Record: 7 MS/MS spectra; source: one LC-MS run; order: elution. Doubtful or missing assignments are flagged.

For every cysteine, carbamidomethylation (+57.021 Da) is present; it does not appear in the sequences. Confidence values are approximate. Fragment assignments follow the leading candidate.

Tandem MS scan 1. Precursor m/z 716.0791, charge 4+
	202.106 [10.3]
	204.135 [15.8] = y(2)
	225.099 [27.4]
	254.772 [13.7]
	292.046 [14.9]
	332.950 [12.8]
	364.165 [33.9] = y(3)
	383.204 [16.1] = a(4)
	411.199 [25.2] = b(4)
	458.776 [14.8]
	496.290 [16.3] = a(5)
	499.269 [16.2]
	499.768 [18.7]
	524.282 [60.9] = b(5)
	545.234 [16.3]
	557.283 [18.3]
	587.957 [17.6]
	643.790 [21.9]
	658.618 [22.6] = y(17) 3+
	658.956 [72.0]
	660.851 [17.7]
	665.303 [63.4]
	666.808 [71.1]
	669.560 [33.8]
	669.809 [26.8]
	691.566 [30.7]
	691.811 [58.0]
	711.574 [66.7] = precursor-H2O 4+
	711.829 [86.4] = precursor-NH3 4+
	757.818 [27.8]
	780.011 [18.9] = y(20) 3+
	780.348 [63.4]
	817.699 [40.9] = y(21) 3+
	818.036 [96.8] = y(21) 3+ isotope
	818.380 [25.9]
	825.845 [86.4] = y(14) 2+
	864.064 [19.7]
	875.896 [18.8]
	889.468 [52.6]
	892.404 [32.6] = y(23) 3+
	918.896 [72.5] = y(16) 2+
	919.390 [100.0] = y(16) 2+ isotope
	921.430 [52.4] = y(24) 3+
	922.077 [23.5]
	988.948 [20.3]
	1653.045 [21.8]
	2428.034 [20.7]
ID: VSSHLVQHHSVHSGERPYGCNECGK (good, 90%)
Formula: C118H181N41O39S2; Precursor error: -0.3 ppm; Matched intensity: 49%; Source protein: Zinc finger protein with KRAB and SCAN domains 5 (ZKSCAN5, Q9Y2L8)

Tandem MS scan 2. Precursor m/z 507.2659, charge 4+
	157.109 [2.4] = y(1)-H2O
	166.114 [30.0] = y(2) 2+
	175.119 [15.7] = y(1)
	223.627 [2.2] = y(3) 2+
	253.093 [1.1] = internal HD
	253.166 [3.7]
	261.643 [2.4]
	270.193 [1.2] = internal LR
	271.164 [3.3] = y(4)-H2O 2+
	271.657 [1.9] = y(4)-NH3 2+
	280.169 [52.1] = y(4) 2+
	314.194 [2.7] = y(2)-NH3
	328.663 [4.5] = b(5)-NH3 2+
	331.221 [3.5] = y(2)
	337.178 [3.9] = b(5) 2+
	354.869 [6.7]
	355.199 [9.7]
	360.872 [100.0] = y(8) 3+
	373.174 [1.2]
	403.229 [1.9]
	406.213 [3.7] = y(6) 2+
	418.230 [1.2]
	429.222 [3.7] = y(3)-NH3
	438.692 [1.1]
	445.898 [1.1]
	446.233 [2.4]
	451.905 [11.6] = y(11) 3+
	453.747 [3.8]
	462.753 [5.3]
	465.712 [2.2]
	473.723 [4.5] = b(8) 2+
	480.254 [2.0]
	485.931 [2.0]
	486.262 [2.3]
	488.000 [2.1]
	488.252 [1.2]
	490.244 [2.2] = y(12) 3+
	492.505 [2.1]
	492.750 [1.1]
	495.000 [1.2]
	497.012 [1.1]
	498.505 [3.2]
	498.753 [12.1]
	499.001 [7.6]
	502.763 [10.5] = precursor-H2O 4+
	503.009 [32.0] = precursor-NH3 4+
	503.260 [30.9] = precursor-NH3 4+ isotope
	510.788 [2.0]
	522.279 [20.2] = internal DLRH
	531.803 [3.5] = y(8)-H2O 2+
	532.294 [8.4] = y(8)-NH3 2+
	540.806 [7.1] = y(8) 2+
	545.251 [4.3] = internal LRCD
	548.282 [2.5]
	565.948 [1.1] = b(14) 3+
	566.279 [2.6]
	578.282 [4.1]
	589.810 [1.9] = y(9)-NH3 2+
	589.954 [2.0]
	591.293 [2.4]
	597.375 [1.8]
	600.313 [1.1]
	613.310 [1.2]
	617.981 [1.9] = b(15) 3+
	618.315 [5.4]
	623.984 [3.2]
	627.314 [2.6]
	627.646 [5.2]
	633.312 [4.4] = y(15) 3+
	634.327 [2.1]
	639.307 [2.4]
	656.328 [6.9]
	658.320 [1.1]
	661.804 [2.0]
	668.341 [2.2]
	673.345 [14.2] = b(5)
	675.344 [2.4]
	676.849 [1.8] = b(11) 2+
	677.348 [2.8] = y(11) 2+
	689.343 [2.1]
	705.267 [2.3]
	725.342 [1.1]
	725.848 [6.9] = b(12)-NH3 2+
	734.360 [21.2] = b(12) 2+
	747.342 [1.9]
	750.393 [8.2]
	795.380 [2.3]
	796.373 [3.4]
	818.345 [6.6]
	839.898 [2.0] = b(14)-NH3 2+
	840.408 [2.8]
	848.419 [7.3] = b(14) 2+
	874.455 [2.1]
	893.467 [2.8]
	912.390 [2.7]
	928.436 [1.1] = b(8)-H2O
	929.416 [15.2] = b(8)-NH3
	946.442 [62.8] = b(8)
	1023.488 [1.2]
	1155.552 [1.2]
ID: KLRCDSADLRHDIDRR (firm, 99%)
Formula: C81H140N32O27S; Precursor error: +2.9 ppm; Matched intensity: 74%; Source protein: Bcl-2-associated transcription factor 1 (BCLAF1, Q9NYF8)

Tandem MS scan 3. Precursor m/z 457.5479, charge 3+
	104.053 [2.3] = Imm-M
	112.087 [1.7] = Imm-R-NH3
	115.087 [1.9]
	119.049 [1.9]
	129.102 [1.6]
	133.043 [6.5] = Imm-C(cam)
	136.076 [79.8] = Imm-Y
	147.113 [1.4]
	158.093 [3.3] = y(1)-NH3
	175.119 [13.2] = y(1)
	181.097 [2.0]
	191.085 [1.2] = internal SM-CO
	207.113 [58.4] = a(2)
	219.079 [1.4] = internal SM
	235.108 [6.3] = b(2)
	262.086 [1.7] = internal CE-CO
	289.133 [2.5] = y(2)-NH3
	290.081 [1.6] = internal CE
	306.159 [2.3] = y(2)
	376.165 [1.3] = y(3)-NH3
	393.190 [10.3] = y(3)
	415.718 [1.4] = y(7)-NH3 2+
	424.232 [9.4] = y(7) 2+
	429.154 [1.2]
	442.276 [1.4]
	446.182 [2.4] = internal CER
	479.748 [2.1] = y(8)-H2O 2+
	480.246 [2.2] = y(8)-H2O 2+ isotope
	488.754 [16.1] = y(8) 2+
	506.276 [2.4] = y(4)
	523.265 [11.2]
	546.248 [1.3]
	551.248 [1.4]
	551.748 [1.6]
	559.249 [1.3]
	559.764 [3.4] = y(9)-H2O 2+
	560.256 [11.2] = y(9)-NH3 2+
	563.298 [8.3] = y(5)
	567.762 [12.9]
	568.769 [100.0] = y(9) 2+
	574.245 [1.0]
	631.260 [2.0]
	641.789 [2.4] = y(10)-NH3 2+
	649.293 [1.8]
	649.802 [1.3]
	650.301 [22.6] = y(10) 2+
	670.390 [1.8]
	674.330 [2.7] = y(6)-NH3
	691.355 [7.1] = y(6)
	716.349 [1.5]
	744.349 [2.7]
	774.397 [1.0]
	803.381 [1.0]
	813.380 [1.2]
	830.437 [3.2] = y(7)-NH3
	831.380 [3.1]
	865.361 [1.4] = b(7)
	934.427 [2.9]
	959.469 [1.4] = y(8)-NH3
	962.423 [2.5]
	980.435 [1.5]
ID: AYCERQGLSMR (firm, 99%)
Formula: C55H91N19O18S2; Precursor error: -0.9 ppm; Matched intensity: 86%

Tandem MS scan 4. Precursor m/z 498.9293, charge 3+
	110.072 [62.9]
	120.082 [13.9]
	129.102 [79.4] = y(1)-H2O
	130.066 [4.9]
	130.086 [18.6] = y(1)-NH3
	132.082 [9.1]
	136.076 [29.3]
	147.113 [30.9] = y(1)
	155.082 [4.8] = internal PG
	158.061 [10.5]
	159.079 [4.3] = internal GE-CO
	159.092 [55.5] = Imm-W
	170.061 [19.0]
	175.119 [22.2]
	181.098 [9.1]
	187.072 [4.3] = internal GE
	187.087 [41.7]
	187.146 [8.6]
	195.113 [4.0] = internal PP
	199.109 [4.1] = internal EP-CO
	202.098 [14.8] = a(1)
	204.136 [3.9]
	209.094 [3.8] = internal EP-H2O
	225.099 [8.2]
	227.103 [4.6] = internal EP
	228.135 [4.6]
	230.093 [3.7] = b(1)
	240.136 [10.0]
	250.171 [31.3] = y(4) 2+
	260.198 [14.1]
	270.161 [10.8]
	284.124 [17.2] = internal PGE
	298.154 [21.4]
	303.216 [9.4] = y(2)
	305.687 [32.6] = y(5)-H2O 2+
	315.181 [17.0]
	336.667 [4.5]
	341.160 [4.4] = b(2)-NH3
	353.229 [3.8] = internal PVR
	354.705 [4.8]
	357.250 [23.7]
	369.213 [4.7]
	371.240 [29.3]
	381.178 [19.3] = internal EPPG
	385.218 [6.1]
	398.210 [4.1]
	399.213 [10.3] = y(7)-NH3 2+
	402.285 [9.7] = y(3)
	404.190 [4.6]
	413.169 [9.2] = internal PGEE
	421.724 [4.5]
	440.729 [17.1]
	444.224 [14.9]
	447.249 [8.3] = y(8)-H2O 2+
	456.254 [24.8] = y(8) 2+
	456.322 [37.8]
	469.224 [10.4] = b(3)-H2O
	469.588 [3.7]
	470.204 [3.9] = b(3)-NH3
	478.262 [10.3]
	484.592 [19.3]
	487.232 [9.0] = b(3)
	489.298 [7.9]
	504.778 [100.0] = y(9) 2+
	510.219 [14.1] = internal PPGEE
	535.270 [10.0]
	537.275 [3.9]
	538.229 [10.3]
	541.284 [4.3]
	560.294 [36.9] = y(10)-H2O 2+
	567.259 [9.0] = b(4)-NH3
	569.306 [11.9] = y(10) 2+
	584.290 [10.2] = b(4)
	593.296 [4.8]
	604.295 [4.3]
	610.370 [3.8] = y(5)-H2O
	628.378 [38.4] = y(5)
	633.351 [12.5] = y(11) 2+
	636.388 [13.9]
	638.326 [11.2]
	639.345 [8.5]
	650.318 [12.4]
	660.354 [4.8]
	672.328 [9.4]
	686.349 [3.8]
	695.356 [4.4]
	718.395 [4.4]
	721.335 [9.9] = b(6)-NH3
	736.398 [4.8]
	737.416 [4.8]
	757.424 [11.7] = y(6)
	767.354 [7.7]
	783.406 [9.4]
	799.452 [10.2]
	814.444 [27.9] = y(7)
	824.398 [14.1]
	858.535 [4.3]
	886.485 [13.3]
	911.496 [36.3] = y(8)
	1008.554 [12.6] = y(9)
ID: [+43.0058]-WKEPPGEEPVRK (firm, 99%)
Formula: C67H103N19O20; Precursor error: +2.3 ppm; Matched intensity: 53%; Source protein: Spindlin interactor and repressor of chromatin-binding protein (SPINDOC, Q9BUA3)

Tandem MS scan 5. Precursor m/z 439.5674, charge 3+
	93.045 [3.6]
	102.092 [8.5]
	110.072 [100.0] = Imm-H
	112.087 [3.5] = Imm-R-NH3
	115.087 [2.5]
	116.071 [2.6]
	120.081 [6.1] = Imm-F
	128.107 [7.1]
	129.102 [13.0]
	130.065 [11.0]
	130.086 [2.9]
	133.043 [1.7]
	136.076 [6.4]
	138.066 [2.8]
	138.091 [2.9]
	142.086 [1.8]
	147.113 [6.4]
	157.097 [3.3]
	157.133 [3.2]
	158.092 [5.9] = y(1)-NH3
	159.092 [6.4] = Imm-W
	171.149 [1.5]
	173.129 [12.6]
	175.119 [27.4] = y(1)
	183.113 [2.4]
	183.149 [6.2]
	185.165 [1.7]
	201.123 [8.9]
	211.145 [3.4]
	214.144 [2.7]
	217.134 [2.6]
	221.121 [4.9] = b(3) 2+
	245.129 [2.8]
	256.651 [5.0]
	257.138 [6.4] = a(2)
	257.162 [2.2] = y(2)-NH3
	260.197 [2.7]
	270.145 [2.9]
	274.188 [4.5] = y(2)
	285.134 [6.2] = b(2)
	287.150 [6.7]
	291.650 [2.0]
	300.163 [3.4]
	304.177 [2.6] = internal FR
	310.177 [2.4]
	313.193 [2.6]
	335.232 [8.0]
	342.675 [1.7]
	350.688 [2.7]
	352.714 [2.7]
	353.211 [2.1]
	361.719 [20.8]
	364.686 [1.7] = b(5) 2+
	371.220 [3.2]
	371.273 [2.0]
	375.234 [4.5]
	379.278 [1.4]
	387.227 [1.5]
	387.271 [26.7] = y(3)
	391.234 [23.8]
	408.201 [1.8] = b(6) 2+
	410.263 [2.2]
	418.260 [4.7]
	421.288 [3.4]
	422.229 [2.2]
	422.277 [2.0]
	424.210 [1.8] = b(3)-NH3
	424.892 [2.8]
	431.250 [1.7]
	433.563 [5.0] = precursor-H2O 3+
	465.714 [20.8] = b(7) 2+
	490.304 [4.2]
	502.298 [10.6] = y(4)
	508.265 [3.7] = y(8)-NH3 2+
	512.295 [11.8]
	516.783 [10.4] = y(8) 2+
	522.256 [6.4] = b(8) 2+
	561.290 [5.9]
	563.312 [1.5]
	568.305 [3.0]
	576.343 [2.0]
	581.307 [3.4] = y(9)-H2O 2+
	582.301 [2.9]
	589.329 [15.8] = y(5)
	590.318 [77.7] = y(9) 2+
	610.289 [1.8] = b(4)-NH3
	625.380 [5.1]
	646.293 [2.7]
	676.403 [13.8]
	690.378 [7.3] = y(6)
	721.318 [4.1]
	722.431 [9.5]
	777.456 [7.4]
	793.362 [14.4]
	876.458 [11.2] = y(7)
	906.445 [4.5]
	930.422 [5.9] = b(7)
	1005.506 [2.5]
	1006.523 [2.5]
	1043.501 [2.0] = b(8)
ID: HFRWTSDLVR (firm, 99%)
Formula: C60H89N19O15; Precursor error: +1.4 ppm; Matched intensity: 53%; Source protein: Zinc finger protein 202 (ZNF202, O95125)

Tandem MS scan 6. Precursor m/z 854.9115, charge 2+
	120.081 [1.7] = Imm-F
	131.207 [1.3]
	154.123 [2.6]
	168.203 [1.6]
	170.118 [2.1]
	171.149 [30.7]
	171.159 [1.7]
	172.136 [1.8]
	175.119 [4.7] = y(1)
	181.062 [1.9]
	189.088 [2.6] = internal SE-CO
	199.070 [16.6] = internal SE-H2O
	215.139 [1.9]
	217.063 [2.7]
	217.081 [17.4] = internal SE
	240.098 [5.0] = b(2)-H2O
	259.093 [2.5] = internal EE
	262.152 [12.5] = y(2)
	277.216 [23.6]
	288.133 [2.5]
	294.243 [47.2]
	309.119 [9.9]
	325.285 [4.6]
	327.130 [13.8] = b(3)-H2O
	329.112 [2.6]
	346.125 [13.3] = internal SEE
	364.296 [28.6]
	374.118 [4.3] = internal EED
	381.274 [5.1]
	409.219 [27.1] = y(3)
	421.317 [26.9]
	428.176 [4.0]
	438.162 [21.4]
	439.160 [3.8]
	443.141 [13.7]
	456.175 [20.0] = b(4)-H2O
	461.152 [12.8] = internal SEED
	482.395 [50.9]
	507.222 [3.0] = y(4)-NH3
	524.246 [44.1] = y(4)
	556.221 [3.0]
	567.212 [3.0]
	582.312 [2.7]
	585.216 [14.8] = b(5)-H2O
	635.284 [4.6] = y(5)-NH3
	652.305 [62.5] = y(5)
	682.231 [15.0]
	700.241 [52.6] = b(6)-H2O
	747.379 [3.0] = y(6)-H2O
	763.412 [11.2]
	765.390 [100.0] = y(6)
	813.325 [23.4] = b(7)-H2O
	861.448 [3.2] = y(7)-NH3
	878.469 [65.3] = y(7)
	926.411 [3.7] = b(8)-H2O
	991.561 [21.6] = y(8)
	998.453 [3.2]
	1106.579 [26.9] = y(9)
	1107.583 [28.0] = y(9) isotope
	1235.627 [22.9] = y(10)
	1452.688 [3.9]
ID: Q[+0.9840]QSEEDLLLQDFSR (tentative, 60%) or QQSEEDLLLQDFSR picked at isotope +1 (speculative, 25%)
Deamidation and a 13C precursor both add about 1 Da.
Source protein: Translocon-associated protein subunit gamma (SSR3, Q9UNL2)

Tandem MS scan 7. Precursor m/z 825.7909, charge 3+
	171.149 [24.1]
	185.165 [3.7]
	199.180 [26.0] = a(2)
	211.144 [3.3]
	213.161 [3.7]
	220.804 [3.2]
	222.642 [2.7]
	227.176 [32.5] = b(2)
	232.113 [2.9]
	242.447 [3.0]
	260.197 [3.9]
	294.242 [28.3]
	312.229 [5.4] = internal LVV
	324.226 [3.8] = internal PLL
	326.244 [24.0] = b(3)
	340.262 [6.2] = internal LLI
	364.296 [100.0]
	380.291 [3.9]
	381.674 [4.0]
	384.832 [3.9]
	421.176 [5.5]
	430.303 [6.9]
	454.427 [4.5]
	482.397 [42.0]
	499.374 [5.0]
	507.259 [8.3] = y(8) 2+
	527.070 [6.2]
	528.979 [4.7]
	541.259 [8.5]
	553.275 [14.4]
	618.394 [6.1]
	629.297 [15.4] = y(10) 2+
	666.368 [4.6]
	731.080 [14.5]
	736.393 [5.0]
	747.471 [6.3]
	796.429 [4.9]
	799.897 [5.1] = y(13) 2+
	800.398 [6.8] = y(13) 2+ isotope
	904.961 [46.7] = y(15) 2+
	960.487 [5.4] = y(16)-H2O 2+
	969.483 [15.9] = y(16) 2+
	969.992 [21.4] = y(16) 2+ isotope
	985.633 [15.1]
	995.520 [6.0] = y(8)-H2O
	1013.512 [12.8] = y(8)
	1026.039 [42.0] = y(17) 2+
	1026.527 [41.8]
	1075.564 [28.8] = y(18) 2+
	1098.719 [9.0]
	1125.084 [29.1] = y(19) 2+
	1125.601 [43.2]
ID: ILVVIEPLLIDEDYYARVEGR (good, 90%)
Formula: C114H183N27O34; Precursor error: +3.5 ppm; Matched intensity: 44%; Source protein: Splicing factor 3B subunit 1 (SF3B1, O75533)

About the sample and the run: The biological source of the sample is Homo sapiens. Sample conditions: strain: U2OS; treatment: hydroxyurea; time: 24 h; extract: His10-SUMO-2 conjugate purification (denaturing). Digestion was done with trypsin. Fragment ions were generated by HCD.